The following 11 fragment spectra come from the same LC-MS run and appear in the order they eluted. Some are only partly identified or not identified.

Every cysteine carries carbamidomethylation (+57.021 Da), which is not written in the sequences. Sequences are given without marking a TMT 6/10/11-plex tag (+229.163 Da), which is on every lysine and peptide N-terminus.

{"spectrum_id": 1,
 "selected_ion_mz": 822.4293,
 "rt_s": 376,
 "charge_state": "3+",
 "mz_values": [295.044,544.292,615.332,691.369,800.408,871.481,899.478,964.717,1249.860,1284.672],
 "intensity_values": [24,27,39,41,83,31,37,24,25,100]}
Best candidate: GEAGAQGVQGPP[+15.9949]GPP[+15.9949]GEEGKR
Posterior probability: 0.35
Lower-ranked matches: something else (0.65)
Identified fragments: 544.292 [b4], 615.332 [b5], 691.369 [y11++], 800.408 [b7], 871.481 [a8], 899.478 [b8], 1284.672 [y10]

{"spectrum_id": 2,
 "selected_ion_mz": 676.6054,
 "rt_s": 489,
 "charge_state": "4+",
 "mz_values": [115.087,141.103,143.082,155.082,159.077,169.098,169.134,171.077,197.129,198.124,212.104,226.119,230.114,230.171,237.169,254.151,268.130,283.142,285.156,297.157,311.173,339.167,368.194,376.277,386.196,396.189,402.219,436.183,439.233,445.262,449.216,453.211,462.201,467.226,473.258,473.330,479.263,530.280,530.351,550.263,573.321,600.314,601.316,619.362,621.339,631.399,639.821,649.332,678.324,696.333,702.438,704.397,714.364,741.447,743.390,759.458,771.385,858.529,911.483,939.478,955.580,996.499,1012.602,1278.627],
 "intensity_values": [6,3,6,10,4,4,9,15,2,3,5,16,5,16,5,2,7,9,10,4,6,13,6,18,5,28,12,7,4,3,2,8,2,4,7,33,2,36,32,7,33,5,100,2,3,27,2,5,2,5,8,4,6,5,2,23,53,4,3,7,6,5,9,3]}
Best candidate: GDAGAP[+15.9949]GPAGATGAP[+15.9949]GPQGPVGATGPK
Posterior probability: 0.75
Lower-ranked matches: something else (0.25)
Identified fragments: 141.103 [internal-PA-CO], 143.082 [internal-P[+15.9949]G-CO], 155.082 [internal-GP], 159.077 [internal-TG], 169.098 [internal-PA], 169.134 [internal-PV-CO], 171.077 [internal-P[+15.9949]G], 197.129 [internal-PV], 198.124 [internal-PQ-CO], 212.104 [internal-GAT-H2O], 226.119 [internal-PQ], 230.114 [internal-GAT], 230.171 [cleaved tag], 237.169 [y2++], 254.151 [internal-GPV], 268.130 [internal-P[+15.9949]GP], 283.142 [internal-GPQ], 297.157 [internal-PAGA], 311.173 [internal-GPVG], 339.167 [internal-AP[+15.9949]GP], 376.277 [y1], 396.189 [internal-P[+15.9949]GPQ], 402.219 [b2], 445.262 [a3], 453.211 [internal-P[+15.9949]GPQG], 467.226 [internal-P[+15.9949]GPAGA], 473.258 [b3], 473.330 [y2], 479.263 [internal-PQGPV], 530.280 [b4], 530.351 [y3], 550.263 [internal-P[+15.9949]GPQGP], 573.321 [a5], 601.316 [b5], 619.362 [y11++], 631.399 [y4], 702.438 [y5], 704.397 [y13++], 714.364 [b6], 741.447 [y6-H2O], 743.390 [a7], 759.458 [y6], 771.385 [b7], 858.529 [y7], 911.483 [a9], 939.478 [b9], 955.580 [y8], 996.499 [b10], 1012.602 [y9], 1278.627 [b14-H2O]

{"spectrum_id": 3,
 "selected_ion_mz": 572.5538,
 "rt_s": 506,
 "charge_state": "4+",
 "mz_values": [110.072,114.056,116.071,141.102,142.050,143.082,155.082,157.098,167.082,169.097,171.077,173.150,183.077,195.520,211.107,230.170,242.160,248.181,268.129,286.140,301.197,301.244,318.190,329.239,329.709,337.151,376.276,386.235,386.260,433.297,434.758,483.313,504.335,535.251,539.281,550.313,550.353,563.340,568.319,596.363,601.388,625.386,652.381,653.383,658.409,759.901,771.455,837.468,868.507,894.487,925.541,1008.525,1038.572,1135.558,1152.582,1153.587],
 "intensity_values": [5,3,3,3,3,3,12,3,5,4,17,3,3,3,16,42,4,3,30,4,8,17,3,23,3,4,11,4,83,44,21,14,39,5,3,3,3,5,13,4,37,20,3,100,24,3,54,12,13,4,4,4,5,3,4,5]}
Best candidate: VGPP[+15.9949]GPSGNSGPP[+15.9949]GPP[+15.9949]GPAGK
Posterior probability: 0.75
Lower-ranked matches: something else (0.25)
Identified fragments: 141.102 [internal-PA-CO], 143.082 [internal-P[+15.9949]G-CO], 155.082 [internal-GP], 169.097 [internal-PA], 171.077 [internal-P[+15.9949]G], 211.107 [internal-PP[+15.9949]], 230.170 [cleaved tag], 268.129 [internal-GPP[+15.9949]], 301.197 [y4++], 301.244 [a1], 329.239 [b1], 329.709 [y5++], 376.276 [y1], 386.235 [y6++], 386.260 [b2], 433.297 [y2], 434.758 [y7++], 483.313 [b3], 504.335 [y3], 535.251 [internal-PP[+15.9949]GPP[+15.9949]G], 568.319 [y10++], 596.363 [b4], 601.388 [y4], 625.386 [a5], 653.383 [b5], 658.409 [y5], 771.455 [y6], 837.468 [b7], 868.507 [y7], 894.487 [b8], 1008.525 [b9], 1038.572 [y9], 1135.558 [b11-NH3], 1152.582 [b11], 1153.587 [b11 isotope]

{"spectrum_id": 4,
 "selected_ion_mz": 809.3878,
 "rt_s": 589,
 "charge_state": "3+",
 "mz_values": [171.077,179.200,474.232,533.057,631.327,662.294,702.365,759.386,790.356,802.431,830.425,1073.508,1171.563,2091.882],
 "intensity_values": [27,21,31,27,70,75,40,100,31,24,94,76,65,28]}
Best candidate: GESGAAGAP[+15.9949]GAQGPP[+15.9949]GLQGMP[+15.9949]GER
Posterior probability: 0.35
Lower-ranked matches: something else (0.65)
Identified fragments: 171.077 [internal-P[+15.9949]G], 474.232 [y4], 631.327 [b5], 662.294 [y6], 702.365 [b6], 759.386 [b7], 790.356 [y7], 802.431 [a8], 830.425 [b8], 1073.508 [y10]

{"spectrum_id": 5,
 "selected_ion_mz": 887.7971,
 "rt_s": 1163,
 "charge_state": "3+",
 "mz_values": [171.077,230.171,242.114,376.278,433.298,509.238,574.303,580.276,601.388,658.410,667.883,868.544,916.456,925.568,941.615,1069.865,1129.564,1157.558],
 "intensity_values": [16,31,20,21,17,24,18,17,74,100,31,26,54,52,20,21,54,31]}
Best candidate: GETGPSGTP[+15.9949]GAP[+15.9949]GPP[+15.9949]GAAGPIGPAGK
Posterior probability: 0.35
Lower-ranked matches: something else (0.65)
Identified fragments: 171.077 [internal-P[+15.9949]G], 230.171 [cleaved tag], 242.114 [internal-GPS], 376.278 [y1], 433.298 [y2], 509.238 [internal-P[+15.9949]GAP[+15.9949]GP], 574.303 [b4], 601.388 [y4], 658.410 [y5], 667.883 [y13++], 868.544 [y7], 916.456 [b8], 925.568 [y8], 1129.564 [a11], 1157.558 [b11]

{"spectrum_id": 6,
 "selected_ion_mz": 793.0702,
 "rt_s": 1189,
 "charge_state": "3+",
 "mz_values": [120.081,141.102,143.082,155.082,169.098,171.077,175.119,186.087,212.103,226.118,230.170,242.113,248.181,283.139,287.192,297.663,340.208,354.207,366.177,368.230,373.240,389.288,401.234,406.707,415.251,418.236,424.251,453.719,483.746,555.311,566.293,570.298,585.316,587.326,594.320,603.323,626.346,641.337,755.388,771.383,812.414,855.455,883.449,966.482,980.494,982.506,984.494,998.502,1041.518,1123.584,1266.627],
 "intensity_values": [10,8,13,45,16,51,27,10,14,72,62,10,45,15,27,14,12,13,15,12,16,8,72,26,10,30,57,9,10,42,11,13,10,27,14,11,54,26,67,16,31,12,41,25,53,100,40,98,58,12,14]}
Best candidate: GNPGAEGATGPAGIP[+15.9949]GP[+15.9949]QGIGGQR
Posterior probability: 0.65
Lower-ranked matches: something else (0.35)
Identified fragments: 141.102 [internal-PA-CO], 143.082 [internal-P[+15.9949]G-CO], 155.082 [internal-PG], 169.098 [internal-PA], 171.077 [internal-P[+15.9949]G], 175.119 [y1], 186.087 [internal-QG], 212.103 [internal-NP], 226.118 [internal-PGA], 230.170 [cleaved tag], 242.113 [internal-P[+15.9949]Q], 283.139 [internal-GPAG], 287.192 [b1], 373.240 [a2], 401.234 [b2], 555.311 [b4], 570.298 [y6-NH3], 587.326 [y6], 626.346 [b5], 755.388 [b6], 812.414 [b7], 855.455 [a8], 883.449 [b8], 966.482 [b9-H2O], 984.494 [b9], 998.502 [y10], 1041.518 [b10], 1266.627 [b13]

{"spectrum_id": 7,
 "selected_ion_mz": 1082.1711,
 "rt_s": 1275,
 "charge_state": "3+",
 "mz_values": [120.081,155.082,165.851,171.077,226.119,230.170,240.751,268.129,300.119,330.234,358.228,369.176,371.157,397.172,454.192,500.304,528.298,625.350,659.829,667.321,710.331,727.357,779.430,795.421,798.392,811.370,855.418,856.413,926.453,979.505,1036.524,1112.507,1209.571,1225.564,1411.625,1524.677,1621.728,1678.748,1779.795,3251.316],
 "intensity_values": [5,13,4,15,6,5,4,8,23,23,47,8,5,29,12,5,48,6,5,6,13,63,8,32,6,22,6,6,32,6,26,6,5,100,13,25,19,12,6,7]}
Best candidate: GAP[+15.9949]GPP[+15.9949]GPSGPQGFTGPP[+15.9949]GEP[+15.9949]GEAGAP[+15.9949]GPMGPR
Posterior probability: 0.55
Lower-ranked matches: GAP[+15.9949]GPP[+15.9949]GPSGPQGFTGPP[+15.9949]GEP[+15.9949]GEAGAPGPM[+15.9949]GPR (0.10); something else (0.35)
The doubt is over which residue is modified.
Identified fragments (first sequence): 120.081 [immonium F], 155.082 [internal-GP], 171.077 [internal-P[+15.9949]G], 226.119 [internal-PQ], 230.170 [cleaved tag], 268.129 [internal-P[+15.9949]GP], 300.119 [internal-P[+15.9949]GE], 330.234 [a2], 358.228 [b2], 369.176 [internal-TGPP[+15.9949]], 371.157 [internal-P[+15.9949]GEA], 397.172 [internal-PP[+15.9949]GE], 500.304 [a4], 528.298 [b4], 625.350 [b5], 710.331 [y7-NH3], 727.357 [y7], 795.421 [b7], 798.392 [y8], 811.370 [y17++], 855.418 [y9], 926.453 [y10], 979.505 [b9], 1036.524 [b10], 1112.507 [y12], 1225.564 [y13], 1411.625 [y15], 1524.677 [y16], 1621.728 [y17], 1678.748 [y18], 1779.795 [y19]

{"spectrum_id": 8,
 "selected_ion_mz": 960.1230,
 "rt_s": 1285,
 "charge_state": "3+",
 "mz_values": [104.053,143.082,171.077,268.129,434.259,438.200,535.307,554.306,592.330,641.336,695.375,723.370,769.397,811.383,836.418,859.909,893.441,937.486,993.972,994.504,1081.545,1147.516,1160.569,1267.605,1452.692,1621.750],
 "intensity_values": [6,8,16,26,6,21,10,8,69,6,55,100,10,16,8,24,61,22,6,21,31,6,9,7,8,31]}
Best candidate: GFTGMP[+15.9949]GPP[+15.9949]GPP[+15.9949]GPSGESGPAGASGPAGPR
Posterior probability: 0.65
Lower-ranked matches: something else (0.35)
Identified fragments: 104.053 [immonium M], 143.082 [internal-P[+15.9949]G-CO], 171.077 [internal-P[+15.9949]G], 268.129 [internal-P[+15.9949]GP], 434.259 [b2], 438.200 [internal-P[+15.9949]GPP[+15.9949]G], 535.307 [b3], 554.306 [y6], 592.330 [b4], 641.336 [y7], 695.375 [a5], 723.370 [b5], 769.397 [y9], 811.383 [y19++], 836.418 [b6], 859.909 [y20++], 893.441 [b7], 937.486 [y11], 994.504 [y12], 1081.545 [y13], 1160.569 [b10], 1267.605 [y15], 1621.750 [y19]

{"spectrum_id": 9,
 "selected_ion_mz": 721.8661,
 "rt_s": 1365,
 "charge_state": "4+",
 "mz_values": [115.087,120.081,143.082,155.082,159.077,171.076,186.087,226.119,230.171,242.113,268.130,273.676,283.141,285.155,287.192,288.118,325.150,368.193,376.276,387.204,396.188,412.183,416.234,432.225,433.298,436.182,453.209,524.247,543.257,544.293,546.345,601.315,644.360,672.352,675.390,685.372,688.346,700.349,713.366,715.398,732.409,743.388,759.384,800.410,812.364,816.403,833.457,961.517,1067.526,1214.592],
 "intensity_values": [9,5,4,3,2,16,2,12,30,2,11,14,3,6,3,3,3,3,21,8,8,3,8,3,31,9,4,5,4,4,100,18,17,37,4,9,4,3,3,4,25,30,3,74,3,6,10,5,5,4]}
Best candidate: GEQGAAGPP[+15.9949]GFQGLP[+15.9949]GP[+15.9949]QGATGEP[+15.9949]GK
Posterior probability: 0.70
Lower-ranked matches: GEQGAAGP[+15.9949]PGFQGLP[+15.9949]GP[+15.9949]QGATGEP[+15.9949]GK (0.05); something else (0.25)
The doubt is over which residue is modified.
Identified fragments (first sequence): 115.087 [internal-AA-CO], 120.081 [immonium F], 143.082 [internal-AA], 155.082 [internal-GP], 159.077 [internal-TG], 171.076 [internal-P[+15.9949]G], 186.087 [internal-QG], 226.119 [internal-AGP], 230.171 [cleaved tag], 242.113 [internal-P[+15.9949]Q], 268.130 [internal-GPP[+15.9949]], 273.676 [y3++], 287.192 [b1], 288.118 [internal-TGE], 325.150 [internal-GPP[+15.9949]G], 376.276 [y1], 412.183 [internal-P[+15.9949]GP[+15.9949]Q], 416.234 [b2], 433.298 [y2], 543.257 [internal-PP[+15.9949]GFQ], 544.293 [b3], 546.345 [y3], 601.315 [b4], 644.360 [a5], 672.352 [b5], 675.390 [y4], 715.398 [a6], 732.409 [y5], 743.388 [b6], 800.410 [b7], 833.457 [y6], 961.517 [y8], 1067.526 [b10], 1214.592 [b11]

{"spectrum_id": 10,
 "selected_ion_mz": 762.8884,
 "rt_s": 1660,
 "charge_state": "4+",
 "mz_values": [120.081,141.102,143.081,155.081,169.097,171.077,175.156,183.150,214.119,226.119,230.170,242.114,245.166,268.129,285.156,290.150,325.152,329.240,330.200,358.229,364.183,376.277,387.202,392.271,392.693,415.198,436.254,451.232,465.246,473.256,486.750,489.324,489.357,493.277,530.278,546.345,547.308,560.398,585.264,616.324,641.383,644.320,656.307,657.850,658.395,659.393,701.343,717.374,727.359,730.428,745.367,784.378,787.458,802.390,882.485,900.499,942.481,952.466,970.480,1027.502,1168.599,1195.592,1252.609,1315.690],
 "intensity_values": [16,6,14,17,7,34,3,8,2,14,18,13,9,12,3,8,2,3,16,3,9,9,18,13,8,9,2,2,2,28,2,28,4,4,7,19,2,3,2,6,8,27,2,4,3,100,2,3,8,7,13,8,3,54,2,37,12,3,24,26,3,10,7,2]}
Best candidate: GADGNTGPAGPAGPLGSAGPP[+15.9949]GFP[+15.9949]GAP[+15.9949]GP[+15.9949]K
Posterior probability: 0.70
Lower-ranked matches: something else (0.30)
Identified fragments: 120.081 [immonium F], 141.102 [internal-PA-CO], 143.081 [internal-P[+15.9949]G-CO], 155.081 [internal-GP], 169.097 [internal-PA], 171.077 [internal-P[+15.9949]G], 226.119 [internal-GPA], 230.170 [cleaved tag], 242.114 [internal-P[+15.9949]GA], 245.166 [y2++], 268.129 [internal-GPP[+15.9949]], 325.152 [internal-GPP[+15.9949]G], 330.200 [y4++], 358.229 [b2], 376.277 [y1], 415.198 [internal-PP[+15.9949]GF], 436.254 [internal-PAGPL], 451.232 [internal-PAGPAG], 473.256 [b3], 489.324 [y2], 493.277 [internal-PAGPLG], 530.278 [b4], 546.345 [y3], 585.264 [internal-PP[+15.9949]GFP[+15.9949]G], 616.324 [a5], 641.383 [y4-H2O], 644.320 [b5], 657.850 [y11++], 659.393 [y4], 717.374 [a6], 727.359 [b6-H2O], 730.428 [y5], 745.367 [b6], 784.378 [b7-H2O], 787.458 [y6], 802.390 [b7], 900.499 [y7], 942.481 [a9], 952.466 [b9-H2O], 970.480 [b9], 1027.502 [b10], 1195.592 [b12], 1252.609 [b13]

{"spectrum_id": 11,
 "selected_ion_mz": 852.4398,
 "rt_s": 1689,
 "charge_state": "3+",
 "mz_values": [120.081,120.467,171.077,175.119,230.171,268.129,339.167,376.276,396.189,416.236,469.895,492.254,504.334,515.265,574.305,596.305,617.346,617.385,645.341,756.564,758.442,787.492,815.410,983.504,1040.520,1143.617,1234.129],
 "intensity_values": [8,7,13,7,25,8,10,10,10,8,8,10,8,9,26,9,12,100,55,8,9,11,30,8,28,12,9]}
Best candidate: GETGAP[+15.9949]GPAGFAGPP[+15.9949]GADGLP[+15.9949]GAK
Posterior probability: 0.40
Lower-ranked matches: something else (0.60)
Identified fragments: 120.081 [immonium F], 171.077 [internal-P[+15.9949]G], 230.171 [cleaved tag], 268.129 [internal-P[+15.9949]GP], 339.167 [internal-AP[+15.9949]GP], 376.276 [y1], 396.189 [internal-P[+15.9949]GPAG], 416.236 [b2], 504.334 [y3], 574.305 [b4], 617.346 [a5], 617.385 [y4], 645.341 [b5], 787.492 [y6], 815.410 [b7], 983.504 [b9], 1040.520 [b10], 1143.617 [y10]

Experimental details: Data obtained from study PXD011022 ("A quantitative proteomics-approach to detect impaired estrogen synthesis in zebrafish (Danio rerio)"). Species sampled: Danio rerio. Sample details: material: testis; time: 21 days exposure. Enzymatic digestion was performed using trypsin. Instrument used: Q Exactive.